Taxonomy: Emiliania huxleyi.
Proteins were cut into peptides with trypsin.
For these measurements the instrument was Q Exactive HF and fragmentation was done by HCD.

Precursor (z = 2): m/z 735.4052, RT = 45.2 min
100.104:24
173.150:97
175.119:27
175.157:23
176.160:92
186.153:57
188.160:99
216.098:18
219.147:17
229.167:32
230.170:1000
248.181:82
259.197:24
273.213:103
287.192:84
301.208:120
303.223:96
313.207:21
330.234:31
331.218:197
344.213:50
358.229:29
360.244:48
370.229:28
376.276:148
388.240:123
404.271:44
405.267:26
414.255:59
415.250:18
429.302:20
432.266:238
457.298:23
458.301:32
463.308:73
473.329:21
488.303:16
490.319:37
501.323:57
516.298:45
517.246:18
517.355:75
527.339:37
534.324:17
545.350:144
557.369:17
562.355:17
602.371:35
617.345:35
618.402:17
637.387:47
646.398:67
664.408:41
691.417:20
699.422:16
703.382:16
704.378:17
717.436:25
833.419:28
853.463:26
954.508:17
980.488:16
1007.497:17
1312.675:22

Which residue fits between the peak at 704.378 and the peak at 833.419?
That is a gap of 129.041, so it matches glutamate (E) (residue mass 129.043).

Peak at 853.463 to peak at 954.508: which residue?
The residue mass of threonine (T) is 101.048, which matches the gap of 101.045.

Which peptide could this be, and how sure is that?
(+229.16)-ASQTSEFNK(+229.16)
Estimated confidence: confident
Close rivals: -

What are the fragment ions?
- 230.170: cleaved tag
- 273.213: a1
- 301.208: b1
- 360.244: a2
- 370.229: b2-H2O
- 376.276: y1
- 388.240: b2
- 488.303: a3
- 490.319: y2
- 516.298: b3
- 617.345: b4
- 637.387: y3
- 704.378: b5
- 833.419: b6
- 853.463: y5
- 954.508: y6
- 980.488: b7

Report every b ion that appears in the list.
b1, b2, b3, b4, b5, b6 and b7.

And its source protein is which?
Uncharacterized protein (EMIHUDRAFT_465182, R1BLW4), residues 97 to 105 (shared; other genes: 1).